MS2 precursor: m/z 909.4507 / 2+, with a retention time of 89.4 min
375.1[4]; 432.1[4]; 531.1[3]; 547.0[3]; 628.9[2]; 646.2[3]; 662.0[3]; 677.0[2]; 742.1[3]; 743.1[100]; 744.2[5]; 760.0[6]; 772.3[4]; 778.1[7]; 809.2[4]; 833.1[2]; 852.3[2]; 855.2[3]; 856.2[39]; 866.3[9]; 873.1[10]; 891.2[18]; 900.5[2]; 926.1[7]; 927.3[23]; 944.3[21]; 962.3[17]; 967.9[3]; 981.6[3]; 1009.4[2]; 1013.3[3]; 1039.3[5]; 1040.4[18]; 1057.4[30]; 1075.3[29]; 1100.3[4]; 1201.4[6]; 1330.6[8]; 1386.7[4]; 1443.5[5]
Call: TMSTDEILALPDVQER [90%]
Modified residues: none
Precursor mass error: -0.5 ppm
Residues the ladder does not order: T1-I7, Q14-R16
Peak labels: {"432.1": "y3", "531.1": "y4", "646.2": "y5", "743.1": "y6", "856.2": "y7", "927.3": "y8", "1040.4": "y9", "778.1": "b7", "891.2": "b8", "962.3": "b9", "1075.3": "b10", "1386.7": "b13", "760.0": "b7-H2O", "873.1": "b8-H2O", "944.3": "b9-H2O", "1057.4": "b10-H2O", "744.2": "y6 13C"}

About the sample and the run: The digest was prepared with trypsin. Which instrument and fragmentation? Orbitrap Fusion Lumos and CID. MS2 resolution: low (0.5 m/z tolerance).